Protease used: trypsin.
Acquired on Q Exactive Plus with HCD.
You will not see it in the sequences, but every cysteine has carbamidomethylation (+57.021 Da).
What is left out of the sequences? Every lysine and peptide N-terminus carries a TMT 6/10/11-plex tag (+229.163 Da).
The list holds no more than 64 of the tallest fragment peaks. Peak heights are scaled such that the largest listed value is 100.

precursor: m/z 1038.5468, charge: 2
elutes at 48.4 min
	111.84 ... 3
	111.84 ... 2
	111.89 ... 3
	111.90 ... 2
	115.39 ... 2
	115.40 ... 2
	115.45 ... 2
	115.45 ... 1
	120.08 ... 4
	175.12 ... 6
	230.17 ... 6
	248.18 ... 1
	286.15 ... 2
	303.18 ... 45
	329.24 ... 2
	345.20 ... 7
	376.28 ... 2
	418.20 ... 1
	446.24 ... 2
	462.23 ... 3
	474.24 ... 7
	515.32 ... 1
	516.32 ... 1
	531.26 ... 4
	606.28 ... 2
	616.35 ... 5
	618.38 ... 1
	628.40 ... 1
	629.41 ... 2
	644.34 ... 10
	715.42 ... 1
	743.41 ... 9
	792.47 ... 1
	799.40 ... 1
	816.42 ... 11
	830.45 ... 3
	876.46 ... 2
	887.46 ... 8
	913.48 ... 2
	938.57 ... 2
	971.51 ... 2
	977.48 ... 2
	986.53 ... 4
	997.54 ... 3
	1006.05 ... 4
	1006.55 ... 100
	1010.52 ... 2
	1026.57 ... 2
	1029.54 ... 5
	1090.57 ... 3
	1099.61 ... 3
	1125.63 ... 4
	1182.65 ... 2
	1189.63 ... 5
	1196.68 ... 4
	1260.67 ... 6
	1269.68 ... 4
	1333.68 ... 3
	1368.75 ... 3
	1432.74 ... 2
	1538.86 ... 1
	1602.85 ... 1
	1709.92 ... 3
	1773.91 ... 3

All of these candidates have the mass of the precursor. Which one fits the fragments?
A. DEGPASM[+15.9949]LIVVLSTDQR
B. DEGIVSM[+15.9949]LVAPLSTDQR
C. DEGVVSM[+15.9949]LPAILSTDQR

Candidate B. Matched b and y ions per candidate: 9 for A, 22 for B and 11 for C.

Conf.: confident, 99%
Peaks accounted for: 175.12 -> y1 | 230.17 -> tag ion | 286.15 -> y2-NH3 | 303.18 -> y2 | 345.20 -> b1 | 418.20 -> y3 | 446.24 -> a2 | 474.24 -> b2 | 531.26 -> b3 | 606.28 -> y5 | 616.35 -> a4 | 644.34 -> b4 | 715.42 -> a5 | 743.41 -> b5 | 799.40 -> y7-NH3 | 816.42 -> y7 | 830.45 -> b6 | 887.46 -> y8 | 913.48 -> b7-CH4SO | 977.48 -> b7 | 986.53 -> y9 | 1006.55 -> precursor-CH4SO++ | 1026.57 -> b8-CH4SO | 1029.54 -> precursor-H2O++ | 1090.57 -> b8 | 1099.61 -> y10 | 1125.63 -> b9-CH4SO | 1182.65 -> y11-CH4SO | 1189.63 -> b9 | 1196.68 -> b10-CH4SO | 1260.67 -> b10 | 1269.68 -> y12-CH4SO | 1333.68 -> y12 | 1368.75 -> y13-CH4SO | 1432.74 -> y13 | 1538.86 -> y15-CH4SO | 1602.85 -> y15 | 1709.92 -> b15-CH4SO | 1773.91 -> b15